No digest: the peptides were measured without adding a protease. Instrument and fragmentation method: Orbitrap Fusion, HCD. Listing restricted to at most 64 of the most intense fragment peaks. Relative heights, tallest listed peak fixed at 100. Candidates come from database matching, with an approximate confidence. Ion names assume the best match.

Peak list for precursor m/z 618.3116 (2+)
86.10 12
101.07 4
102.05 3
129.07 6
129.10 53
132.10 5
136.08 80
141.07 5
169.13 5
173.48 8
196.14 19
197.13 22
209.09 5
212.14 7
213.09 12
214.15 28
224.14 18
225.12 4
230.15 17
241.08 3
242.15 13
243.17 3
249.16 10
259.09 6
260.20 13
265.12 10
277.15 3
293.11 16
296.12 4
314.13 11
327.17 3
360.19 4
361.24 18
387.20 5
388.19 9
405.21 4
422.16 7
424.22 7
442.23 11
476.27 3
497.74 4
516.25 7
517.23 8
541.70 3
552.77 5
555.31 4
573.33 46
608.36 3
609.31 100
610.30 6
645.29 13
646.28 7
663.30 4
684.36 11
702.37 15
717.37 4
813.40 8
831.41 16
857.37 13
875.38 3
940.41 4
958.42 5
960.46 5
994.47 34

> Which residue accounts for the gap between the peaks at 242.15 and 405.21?
The spacing comes out at 163.06. That corresponds to tyrosine (Y), residue mass 163.06.

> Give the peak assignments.
86.10 imm. L/I
101.07 a(1)
102.05 imm. E
132.10 y(1)
136.08 imm. Y
212.14 int. TK-H2O
213.09 int. PD
214.15 a(2)
224.14 b(2)-H2O
225.12 b(2)-NH3
230.15 int. TK
241.08 int. EE-H2O
242.15 b(2)
243.17 y(2)-NH3
249.16 int. LY-CO
259.09 int. EE
260.20 y(2)
265.12 int. YE-CO
277.15 int. LY
293.11 int. YE
296.12 int. PDT-H2O
314.13 int. PDT
361.24 y(3)
387.20 b(3)-H2O
388.19 b(3)-NH3
405.21 b(3)
422.16 int. YEE
442.23 int. PDTK
476.27 y(4)
497.74 y(8)++
516.25 b(4)-H2O
517.23 b(4)-NH3
552.77 b(9)++
555.31 y(5)-H2O
573.33 y(5)
609.31 prec-H2O++
645.29 b(5)-H2O
646.28 b(5)-NH3
663.30 b(5)
684.36 y(6)-H2O
702.37 y(6)
813.40 y(7)-H2O
831.41 y(7)
857.37 b(7)-H2O
875.38 b(7)
958.42 b(8)-H2O
994.47 y(8)

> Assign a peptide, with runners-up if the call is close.
QLYEEPDTKL, confident, 99%

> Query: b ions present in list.
b2, b3, b5, b7 and b9.

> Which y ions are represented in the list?
y1, y2, y3, y4, y5, y6, y7 and y8.

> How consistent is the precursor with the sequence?
Error in ppm: +0.4 (calculated m/z 618.3113).

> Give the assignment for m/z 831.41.
That peak, m/z 831.41, is y(7): the last 7 residues (EEPDTKL), charge 1+.